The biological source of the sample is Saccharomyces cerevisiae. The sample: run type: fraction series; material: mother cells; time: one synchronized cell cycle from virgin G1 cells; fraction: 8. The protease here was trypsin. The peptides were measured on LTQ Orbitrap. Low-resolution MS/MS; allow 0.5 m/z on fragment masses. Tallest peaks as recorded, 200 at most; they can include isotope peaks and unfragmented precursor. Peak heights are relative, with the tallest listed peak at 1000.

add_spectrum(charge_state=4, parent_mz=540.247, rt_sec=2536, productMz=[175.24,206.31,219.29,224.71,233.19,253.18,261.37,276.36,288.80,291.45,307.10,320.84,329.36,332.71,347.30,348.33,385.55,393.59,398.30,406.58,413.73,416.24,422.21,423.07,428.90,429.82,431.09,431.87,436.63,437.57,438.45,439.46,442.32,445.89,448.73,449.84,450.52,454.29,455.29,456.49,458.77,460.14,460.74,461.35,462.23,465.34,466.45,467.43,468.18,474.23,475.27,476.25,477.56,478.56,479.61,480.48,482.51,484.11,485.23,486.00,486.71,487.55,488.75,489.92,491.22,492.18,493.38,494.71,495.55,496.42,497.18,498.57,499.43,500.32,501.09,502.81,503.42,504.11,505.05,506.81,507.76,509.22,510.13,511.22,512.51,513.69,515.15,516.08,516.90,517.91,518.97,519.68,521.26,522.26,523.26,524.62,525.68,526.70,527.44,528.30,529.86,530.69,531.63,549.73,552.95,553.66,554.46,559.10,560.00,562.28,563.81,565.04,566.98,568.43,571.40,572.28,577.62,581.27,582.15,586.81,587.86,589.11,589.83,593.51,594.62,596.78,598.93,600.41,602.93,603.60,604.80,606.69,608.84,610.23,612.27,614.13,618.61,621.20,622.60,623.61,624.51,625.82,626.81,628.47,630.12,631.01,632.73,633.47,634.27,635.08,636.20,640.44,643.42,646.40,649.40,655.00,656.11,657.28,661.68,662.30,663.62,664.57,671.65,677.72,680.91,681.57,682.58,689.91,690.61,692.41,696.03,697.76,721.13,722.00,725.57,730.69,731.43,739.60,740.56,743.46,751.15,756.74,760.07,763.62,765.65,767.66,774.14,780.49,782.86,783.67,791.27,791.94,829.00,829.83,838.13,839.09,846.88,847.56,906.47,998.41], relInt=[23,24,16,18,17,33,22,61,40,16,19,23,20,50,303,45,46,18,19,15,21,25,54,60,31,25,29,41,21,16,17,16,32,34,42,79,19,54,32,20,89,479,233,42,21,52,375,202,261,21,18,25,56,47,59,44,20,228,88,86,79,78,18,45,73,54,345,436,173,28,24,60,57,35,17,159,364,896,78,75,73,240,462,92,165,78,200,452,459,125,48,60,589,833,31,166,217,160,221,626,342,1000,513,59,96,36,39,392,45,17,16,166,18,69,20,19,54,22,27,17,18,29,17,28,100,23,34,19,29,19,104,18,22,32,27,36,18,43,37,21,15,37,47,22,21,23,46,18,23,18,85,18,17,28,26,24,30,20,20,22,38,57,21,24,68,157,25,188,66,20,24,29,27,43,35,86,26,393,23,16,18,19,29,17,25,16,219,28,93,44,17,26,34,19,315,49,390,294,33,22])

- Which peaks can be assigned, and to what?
  466.45 -> y4, 780.49 -> y7 +VSQ, 512.51 -> y9(2+) +QD, 552.95 -> y14(3+), 636.20 -> y16(3+) +YS, 253.18 -> b2 +DH, 416.24 -> b3 +Y, 998.41 -> b8, 689.91 -> b11(2+) +HQD, 739.60 -> b12(2+) +V, 493.38 -> b12(3+), 782.86 -> b13(2+) +S, 522.26 -> b13(3+), 846.88 -> b14(2+) +Q, 565.04 -> b14(3+), 503.42 -> b4 or y9-H2O(2+)

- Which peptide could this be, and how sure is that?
  1. DHYSHENDHQDVSQLATR[Label:13C(6)]	fairly confident, 95%

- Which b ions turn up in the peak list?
  b2, b3, b8, b11, b12, b13 and b14.

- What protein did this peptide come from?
  Zinc-regulated transporter 2 (ZRT2, Q12436), residues 233 to 250.

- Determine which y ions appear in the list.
  y4, y7, y9, y14 and y16.